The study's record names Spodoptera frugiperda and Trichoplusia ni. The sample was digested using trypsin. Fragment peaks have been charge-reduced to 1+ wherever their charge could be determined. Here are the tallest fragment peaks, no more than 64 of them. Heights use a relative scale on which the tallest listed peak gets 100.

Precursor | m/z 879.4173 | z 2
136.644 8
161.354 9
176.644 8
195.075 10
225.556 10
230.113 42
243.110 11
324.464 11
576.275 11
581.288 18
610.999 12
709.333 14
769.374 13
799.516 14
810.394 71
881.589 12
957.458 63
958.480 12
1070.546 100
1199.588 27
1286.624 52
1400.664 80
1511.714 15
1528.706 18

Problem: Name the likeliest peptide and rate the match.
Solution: TQQNSELFTQFMQR
Confidence in the match: very strong
Alternative assignments: none

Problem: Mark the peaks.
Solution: 230.113 b2, 243.110 int QN, 581.288 y4, 810.394 y6, 957.458 y7, 1070.546 y8, 1199.588 y9, 1286.624 y10, 1400.664 y11, 1528.706 y12

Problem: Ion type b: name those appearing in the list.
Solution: b2.